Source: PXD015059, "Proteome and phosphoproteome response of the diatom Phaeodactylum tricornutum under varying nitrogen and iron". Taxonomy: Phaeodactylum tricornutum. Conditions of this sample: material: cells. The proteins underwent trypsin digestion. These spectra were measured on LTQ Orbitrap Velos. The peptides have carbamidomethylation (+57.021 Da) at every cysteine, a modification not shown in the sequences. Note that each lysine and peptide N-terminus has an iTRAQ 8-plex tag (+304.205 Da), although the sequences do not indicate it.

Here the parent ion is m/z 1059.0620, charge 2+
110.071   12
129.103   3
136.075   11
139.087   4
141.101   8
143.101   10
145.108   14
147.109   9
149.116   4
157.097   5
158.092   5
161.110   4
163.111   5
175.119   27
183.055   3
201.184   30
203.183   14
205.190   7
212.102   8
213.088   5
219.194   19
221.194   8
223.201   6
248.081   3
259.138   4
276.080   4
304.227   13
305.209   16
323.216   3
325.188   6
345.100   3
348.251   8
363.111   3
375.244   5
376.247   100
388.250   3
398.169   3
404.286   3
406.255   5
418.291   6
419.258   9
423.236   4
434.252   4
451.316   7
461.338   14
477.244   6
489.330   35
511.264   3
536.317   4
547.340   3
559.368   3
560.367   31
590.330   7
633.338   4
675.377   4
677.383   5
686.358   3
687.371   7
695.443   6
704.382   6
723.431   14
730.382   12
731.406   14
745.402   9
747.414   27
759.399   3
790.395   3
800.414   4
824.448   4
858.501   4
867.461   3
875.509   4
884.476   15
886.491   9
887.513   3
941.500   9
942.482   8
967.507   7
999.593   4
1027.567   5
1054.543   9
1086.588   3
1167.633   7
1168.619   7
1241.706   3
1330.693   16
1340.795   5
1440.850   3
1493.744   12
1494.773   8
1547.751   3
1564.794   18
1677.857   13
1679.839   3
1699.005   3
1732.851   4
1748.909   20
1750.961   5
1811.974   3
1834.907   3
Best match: AIAYYLSM(ox)HPNLFTR (0.99)
PTMs: oxidation on M8 | Chemical formula: C91[13C]7H149N24[15N]O25S | Matched intensity: 51% | Cleavages seen: 11 of 14 | From protein: Clathrin heavy chain (CHC, B7G4Y3) | Species: Phaeodactylum tricornutum | Observed mass: 2116.109 Da | Residues whose order the peaks leave open: S7-M8, P10-N11, F13-T14
Fragment ions: 175.119 is y1+; 423.236 is y3+; 536.317 is y4+; 747.414 is y6+; 884.476 is y7+; 376.247 is b1+; 489.330 is b2+; 560.367 is b3+; 723.431 is b4+; 886.491 is b5+; 999.593 is b6+; 158.092 is y1-NH3+; 259.138 is y2-NH3+; 633.338 is y5-NH3+; 730.382 is y6-NH3+; 867.461 is y7-NH3+; 967.507 is y8-CH4SO+; 1054.543 is y9-CH4SO+; 1330.693 is y11-CH4SO+; 1493.744 is y12-CH4SO+; 1564.794 is b11-NH3+; 1677.857 is b12-NH3+; 348.251 is a1+; 461.338 is a2+; 858.501 is a5+; 212.102 is internal-PN; 325.188 is internal-PNL; 398.169 is internal-AYY; 110.071 is H immonium; 136.075 is Y immonium; 305.209 is cleaved tag